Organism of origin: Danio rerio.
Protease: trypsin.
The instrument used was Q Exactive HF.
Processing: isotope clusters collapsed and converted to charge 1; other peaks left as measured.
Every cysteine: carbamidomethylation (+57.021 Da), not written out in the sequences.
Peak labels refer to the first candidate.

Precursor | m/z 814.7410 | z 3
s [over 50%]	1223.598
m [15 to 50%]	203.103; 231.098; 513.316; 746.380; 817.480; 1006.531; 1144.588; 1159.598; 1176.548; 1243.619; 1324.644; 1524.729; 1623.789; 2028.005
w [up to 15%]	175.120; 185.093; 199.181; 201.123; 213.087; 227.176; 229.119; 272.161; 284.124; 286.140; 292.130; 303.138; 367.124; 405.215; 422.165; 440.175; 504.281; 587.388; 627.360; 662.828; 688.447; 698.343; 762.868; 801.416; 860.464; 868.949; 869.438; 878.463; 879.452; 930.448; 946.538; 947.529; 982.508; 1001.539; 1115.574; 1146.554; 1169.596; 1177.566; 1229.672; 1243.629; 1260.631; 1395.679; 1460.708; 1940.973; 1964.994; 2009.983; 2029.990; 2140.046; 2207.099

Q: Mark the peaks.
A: 175.120 is y1 | 201.123 is internal-IS | 203.103 is a2 | 213.087 is b2-H2O | 229.119 is internal-VE | 231.098 is b2 | 272.161 is internal-AIS | 284.124 is b3-H2O | 292.130 is internal-SGF | 405.215 is internal-ISGF | 513.316 is y4 | 627.360 is y5 | 662.828 is y12++ | 698.343 is y13++ | 762.868 is y14++ | 801.416 is b8-H2O | 868.949 is y16++ | 878.463 is y8 | 1159.598 is y11-CH4SO | 1223.598 is y11 | 1324.644 is y12 | 1395.679 is y13 | 1524.729 is y14 | 1623.789 is y15 | 1940.973 is y18 | 2009.983 is y19-H2O | 2028.005 is y19 | 2140.046 is b21

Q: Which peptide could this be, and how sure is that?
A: TEAISGFLVEATPTM(ox)GGHNPIQR (99%)

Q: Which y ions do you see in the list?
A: y1, y4, y5, y8, y11, y12, y13, y14, y15, y16, y18 and y19.

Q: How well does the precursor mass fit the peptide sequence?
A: Referenced to the computed m/z of 814.7409, the error is +0.1 ppm.

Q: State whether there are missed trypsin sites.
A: No.

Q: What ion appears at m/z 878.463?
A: Peak at m/z 878.463, assigned y8: the last 8 residues (GGHNPIQR), charge 1+.